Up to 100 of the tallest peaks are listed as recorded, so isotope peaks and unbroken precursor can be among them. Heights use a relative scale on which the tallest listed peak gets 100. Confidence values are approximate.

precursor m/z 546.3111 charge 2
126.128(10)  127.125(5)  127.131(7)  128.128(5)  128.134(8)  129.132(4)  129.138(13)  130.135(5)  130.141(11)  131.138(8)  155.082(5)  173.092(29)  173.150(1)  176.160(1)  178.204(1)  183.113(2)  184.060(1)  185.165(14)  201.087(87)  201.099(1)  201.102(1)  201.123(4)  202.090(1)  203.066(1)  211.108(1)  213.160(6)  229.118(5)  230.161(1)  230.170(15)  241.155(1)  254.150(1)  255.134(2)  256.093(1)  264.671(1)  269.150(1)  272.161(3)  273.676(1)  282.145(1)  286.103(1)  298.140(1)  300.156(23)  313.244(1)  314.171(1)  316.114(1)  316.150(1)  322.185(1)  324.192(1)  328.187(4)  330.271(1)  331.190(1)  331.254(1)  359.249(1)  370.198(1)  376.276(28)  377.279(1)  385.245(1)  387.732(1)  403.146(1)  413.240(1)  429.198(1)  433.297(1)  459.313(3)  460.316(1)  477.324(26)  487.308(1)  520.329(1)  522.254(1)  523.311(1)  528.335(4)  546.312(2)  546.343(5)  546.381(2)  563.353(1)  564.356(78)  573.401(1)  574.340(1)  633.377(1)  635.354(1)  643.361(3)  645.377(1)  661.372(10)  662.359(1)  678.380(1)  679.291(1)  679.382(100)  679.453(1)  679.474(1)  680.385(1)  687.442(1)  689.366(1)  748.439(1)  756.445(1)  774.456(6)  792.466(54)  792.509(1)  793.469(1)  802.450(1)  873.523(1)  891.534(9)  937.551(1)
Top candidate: AEVLDSTK[TMT6plex] (confidence 0.99)
Molecular formula: C44[13C]4H83N10[15N]O17 | Theoretical neutral mass: 1090.6073 Da | Error: +0.3 ppm | Bonds covered: 6 of 7 | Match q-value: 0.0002 | Precursor neutral mass: 1090.608 Da
Annotated peaks:
reporter ion	126.13
reporter ion	127.13
reporter ion	127.13
reporter ion	128.13
reporter ion	128.13
reporter ion	129.13
reporter ion	129.14
reporter ion	130.14
reporter ion	130.14
reporter ion	131.14
a2	173.09
internal VL-CO	185.17
b2	201.09
internal EV-CO	201.12
internal DS	203.07
internal EV-H2O	211.11
internal VL	213.16
internal EV	229.12
tag ion	230.17
a3	272.16
b3-H2O	282.15
internal LDS-H2O	298.14
b3	300.16
internal LDS	316.15
internal VLD	328.19
y4-H2O++	331.19
y1-NH3	359.25
y1	376.28
y1 13C	377.28
a4	385.25
y5-H2O++	387.73
b4	413.24
y2-H2O	459.31
y2-H2O 13C	460.32
y2	477.32
precursor++	546.31
y3-H2O	546.34
y3	564.36
y4-H2O	661.37
y4-NH3	662.36
y4	679.38
y4 13C	680.39
y5-H2O	774.46
y5	792.47
y5 13C	793.47
y6-H2O	873.52
y6	891.53

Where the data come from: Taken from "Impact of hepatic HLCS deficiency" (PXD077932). The origin of the sample is Mus musculus. Conditions of this sample: run type: fraction series; material: liver; genotype: Hlcs floxed; time: 24 h fasted; tmt mix: eGFP-injected control and iCre-injected Hlcs liver knockout; fraction: 2. Cleavage enzyme: trypsin. MS2 spectra: HCD, acquired on Orbitrap Fusion Lumos.